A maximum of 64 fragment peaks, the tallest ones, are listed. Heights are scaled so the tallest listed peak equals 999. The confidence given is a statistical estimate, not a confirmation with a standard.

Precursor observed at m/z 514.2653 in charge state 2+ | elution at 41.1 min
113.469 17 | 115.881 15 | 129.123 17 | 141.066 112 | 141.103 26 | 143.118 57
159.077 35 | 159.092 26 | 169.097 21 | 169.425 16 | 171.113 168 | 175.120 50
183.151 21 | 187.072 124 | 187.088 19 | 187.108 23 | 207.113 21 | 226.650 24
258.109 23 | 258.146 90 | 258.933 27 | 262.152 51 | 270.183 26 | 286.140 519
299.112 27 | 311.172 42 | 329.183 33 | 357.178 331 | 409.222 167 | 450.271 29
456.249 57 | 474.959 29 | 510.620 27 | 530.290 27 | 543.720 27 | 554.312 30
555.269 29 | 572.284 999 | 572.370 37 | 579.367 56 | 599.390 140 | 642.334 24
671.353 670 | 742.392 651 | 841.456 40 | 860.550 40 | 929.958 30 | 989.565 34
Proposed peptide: ADVAVYFSR (99%)
From protein: Zinc finger protein 747 (ZNF747, Q9BV97); Measured neutral mass: 1026.516 Da
Marked peaks: y4 at 572.284, y5 at 671.353, y6 at 742.392, b3 at 286.140, b4 at 357.178, internal VA at 171.113, y3 at 409.222, b2 at 187.072, a3 at 258.146, b5 at 456.249, internal VA-CO at 143.118, y2 at 262.152, y1 at 175.120, y7 at 841.456, a2 at 159.077, a4 at 329.183, internal VAV at 270.183

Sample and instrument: Origin (species): Homo sapiens. Fragmentation | HCD.